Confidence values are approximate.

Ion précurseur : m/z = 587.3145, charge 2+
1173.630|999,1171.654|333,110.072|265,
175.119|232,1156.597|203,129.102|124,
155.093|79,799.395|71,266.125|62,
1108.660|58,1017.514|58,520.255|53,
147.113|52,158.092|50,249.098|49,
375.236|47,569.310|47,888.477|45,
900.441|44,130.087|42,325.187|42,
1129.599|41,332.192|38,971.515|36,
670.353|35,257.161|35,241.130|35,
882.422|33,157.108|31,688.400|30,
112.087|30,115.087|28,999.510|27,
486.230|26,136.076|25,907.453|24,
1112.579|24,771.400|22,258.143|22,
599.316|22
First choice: REAELAETVR
Assignment confidence: 99%
Alternative assignments: none
Modified residues: none; Mass error: -0.4 ppm; Matched intensity: 52%; Bond coverage: 8 of 9; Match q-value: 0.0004; Protein: Structural maintenance of chromosomes protein (LOC118275639, A0A9R0DDT6); Stretches of unproven order: A3-E4
Peaks accounted for: 112.087 -> imm R-NH3, 157.108 -> y1-H2O, 158.092 -> y1-NH3, 175.119 -> y1, 257.161 -> y2-NH3, 375.236 -> y3, 486.230 -> b4, 599.316 -> b5, 670.353 -> b6, 688.400 -> y6, 771.400 -> a7, 799.395 -> b7, 888.477 -> y8, 900.441 -> b8, 971.515 -> a9, 999.510 -> b9, 1017.514 -> y9, 1173.630 -> precursor

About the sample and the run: Species in the dataset: Spodoptera frugiperda and Trichoplusia ni. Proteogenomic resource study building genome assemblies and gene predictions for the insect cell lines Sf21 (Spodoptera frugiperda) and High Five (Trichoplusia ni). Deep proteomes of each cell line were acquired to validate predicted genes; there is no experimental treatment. Conditions of this sample: strain: Sf21; material: cells; extract: tryptic peptides, high pH reversed-phase prefractionated; method: MaxQuant Andromeda peak list, HCD FTMS. Proteins were proteolysed with trypsin. Note that fragments of known charge are reported as if singly charged.